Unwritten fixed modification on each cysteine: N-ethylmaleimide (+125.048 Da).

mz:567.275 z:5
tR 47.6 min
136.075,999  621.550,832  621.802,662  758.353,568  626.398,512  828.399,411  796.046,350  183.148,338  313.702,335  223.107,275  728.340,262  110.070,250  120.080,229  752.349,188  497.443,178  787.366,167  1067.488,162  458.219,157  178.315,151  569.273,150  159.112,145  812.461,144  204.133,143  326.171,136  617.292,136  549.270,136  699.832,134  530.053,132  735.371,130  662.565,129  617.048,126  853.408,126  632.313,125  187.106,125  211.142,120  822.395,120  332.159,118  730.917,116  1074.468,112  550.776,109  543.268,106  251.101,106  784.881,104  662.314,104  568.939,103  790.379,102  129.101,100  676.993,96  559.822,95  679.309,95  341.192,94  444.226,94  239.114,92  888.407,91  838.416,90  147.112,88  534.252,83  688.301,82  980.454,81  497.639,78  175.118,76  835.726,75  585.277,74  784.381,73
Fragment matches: y1 +K 147.112, y2 +G 204.133, y3 +H 341.192, y6 +GYA 632.313, y9 +SNF 980.454, y10 +S 1067.488, y10++ 534.252, y13++ +PPH 699.832, y14++ +G 728.340, y15++ +L 784.881, y16++ +H 853.408, y16+++ 569.273, y19+++ +SHV 676.993, y21+++ +DE 758.353, y22+++ +I 796.046, y23+++ +P 828.399, y23^5 497.443, y24^5 +Y 530.053, b2 +VS 187.106, y1-H2O 129.101, b3-H2O 332.159, a2 159.112, internal-PI-CO 183.148, internal-PI 211.142, internal-SY-CO 223.107, internal-SY 251.101, internal-PID 326.171, imm(H) 110.070, imm(F) 120.080, imm(Y) 136.075, y23^5 iso1 497.639
Rank 1: VSYPIDESHVHLGPPHSSNFGYAHGK 99%
PTMs: none | Elemental formula: C128H182N36O38 | Calculated monoisotopic mass: 2831.3416 Da | Matched intensity: 53% | Backbone bonds with an ion: 15 of 25 | Observed mass: 2831.339 Da | Order not fixed by the main ion series: V1-S2, D6-E7, S8-V10, P14-H16, S18-F20, G21-A23

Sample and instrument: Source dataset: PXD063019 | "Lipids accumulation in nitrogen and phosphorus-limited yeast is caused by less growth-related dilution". Species listed for the study: Yarrowia lipolytica and Rhodotorula toruloides. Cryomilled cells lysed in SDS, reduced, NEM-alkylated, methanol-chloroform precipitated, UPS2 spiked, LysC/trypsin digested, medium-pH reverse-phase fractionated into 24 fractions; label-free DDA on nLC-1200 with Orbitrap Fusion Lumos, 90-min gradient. Protease: trypsin. Fragmented by HCD.